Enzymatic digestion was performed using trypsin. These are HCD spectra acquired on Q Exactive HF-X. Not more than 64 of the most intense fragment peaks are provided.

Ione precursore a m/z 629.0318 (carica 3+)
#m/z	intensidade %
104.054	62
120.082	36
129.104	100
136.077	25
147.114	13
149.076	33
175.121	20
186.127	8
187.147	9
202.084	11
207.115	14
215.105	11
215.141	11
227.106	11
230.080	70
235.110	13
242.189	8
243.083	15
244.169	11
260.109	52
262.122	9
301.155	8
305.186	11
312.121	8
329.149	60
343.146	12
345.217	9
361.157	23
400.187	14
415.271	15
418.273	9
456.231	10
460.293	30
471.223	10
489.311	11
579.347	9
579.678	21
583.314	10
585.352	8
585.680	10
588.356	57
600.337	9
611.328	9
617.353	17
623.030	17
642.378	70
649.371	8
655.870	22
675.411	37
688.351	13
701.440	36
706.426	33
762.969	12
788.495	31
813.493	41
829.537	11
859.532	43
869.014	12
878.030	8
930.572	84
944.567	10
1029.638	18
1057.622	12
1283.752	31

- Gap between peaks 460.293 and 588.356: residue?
  gap=128.063; residue=glutamine (Q); residue mass=128.059

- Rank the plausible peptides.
  1) MQTLKPEIDKLQALTR: near certain

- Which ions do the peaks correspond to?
  175.12 [y1], 460.29 [y4], 588.36 [y5], 701.44 [y6], 829.54 [y7], 415.27 [y7 2+], 944.57 [y8], 1283.75 [y11], 642.38 [y11 2+], 706.43 [y12 2+], 762.97 [y13 2+], 813.49 [y14 2+], 585.35 [y15 3+], 260.11 [b2], 361.16 [b3], 649.37 [b11 2+], 186.13 [y3-H2O 2+], 869.01 [y15-NH3 2+], 243.08 [b2-NH3], 343.15 [b3-H2O], 456.23 [b4-H2O], 623.03 [prec-H2O 3+], 187.15 [TL-CO internal], 215.14 [TL internal], 227.11 [PE internal], 242.19 [LK internal], 583.31 [PEIDK internal], 104.05 [immonium M]
Probably co-isolated: NDVAALSVAIASK, 2+, precursor 629.86. Ions: 147.11 [y1], 230.08 [b2], 305.19 [y3], 329.15 [b3], 400.19 [b4], 418.27 [y4], 471.22 [b5], 489.31 [y5], 675.41 [y7], 788.50 [y8], 859.53 [y9], 930.57 [y10], 1029.64 [y11]